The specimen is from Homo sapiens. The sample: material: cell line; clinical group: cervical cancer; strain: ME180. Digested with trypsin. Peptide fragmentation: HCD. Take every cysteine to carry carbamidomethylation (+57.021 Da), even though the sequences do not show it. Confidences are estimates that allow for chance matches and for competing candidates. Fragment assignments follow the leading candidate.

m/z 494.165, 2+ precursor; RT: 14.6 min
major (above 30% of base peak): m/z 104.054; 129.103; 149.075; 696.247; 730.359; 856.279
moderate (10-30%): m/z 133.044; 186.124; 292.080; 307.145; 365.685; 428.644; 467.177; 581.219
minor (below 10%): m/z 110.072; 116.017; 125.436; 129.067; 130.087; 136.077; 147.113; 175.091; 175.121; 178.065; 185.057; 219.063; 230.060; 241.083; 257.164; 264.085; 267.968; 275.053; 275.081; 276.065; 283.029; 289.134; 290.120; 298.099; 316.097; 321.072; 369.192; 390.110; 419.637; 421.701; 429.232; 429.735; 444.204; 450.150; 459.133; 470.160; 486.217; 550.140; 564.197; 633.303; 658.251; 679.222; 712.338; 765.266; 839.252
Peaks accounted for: 104.054 = M immonium, 129.103 = y1-H2O, 130.087 = y1-NH3, 133.044 = C(cam) immonium, 147.113 = y1, 264.085 = a2, 275.081 = int. NC, 276.065 = int. CD, 289.134 = y2-H2O, 290.120 = y2-NH3, 292.080 = b2, 307.145 = y2, 321.072 = int. CC, 390.110 = int. CDN, 419.637 = y6-H2O++, 428.644 = y6++, 450.150 = y3-NH3, 467.177 = y3, 550.140 = int. CDNC, 564.197 = y4-NH3, 581.219 = y4, 679.222 = y5-NH3, 696.247 = y5, 839.252 = y6-NH3, 856.279 = y6
Interpretation: MCDNCCK
Confidence: very high, 99%
Matched intensity: 72%
Backbone bonds with an ion: 6 of 6
Protein: ATP-dependent DNA helicase Q1 (RECQL, P46063)
Precursor neutral mass: 986.315 Da